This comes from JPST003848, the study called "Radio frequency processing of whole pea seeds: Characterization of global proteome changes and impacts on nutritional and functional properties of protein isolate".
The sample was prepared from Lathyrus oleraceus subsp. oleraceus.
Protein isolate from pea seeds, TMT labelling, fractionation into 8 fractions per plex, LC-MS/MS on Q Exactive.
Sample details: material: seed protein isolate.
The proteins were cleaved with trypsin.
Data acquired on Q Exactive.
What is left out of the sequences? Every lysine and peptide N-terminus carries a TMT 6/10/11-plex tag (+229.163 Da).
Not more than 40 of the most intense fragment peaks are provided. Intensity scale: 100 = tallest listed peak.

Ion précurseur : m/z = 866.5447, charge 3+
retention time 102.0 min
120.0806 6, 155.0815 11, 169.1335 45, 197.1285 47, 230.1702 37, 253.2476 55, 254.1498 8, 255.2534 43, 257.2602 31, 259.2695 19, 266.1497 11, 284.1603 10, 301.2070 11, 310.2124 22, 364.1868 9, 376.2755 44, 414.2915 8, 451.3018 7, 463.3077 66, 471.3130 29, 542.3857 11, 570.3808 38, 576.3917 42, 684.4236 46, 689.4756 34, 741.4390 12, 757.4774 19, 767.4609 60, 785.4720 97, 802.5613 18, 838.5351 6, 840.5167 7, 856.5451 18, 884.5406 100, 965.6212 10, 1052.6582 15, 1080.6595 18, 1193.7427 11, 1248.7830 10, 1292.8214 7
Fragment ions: b7 (884.54), b6 (785.47), y2 (463.31), b6-H2O (767.46), internal-VP (197.13), b5 (684.42), internal-VP-CO (169.13), y1 (376.28), y3 (576.39), b4 (570.38), cleaved tag (230.17), y4 (689.48), b3 (471.31), internal-PVL (310.21), a6 (757.48), b9 (1080.66), a7 (856.55), y5 (802.56), y7 (1052.66), b10 (1193.74), internal-PVS-H2O (266.15), internal-GP (155.08), a4 (542.39), b1 (301.21), internal-PVS (284.16), y9 (1248.78), y6 (965.62), internal-SYL (364.19), b2 (414.29), internal-VGP (254.15), b11 (1292.82)
Ranked matches: {"ALGVNTVPVLVGPVSYLLLSK": "almost certain, 99%"}
Theoretical neutral mass: 2596.5973 Da | Precursor mass error: +5.7 ppm | Intensity explained: 83% | Bond coverage: 18 of 20 | Species: Pisum sativum | Order taken from the database: P8-V9, P13-V14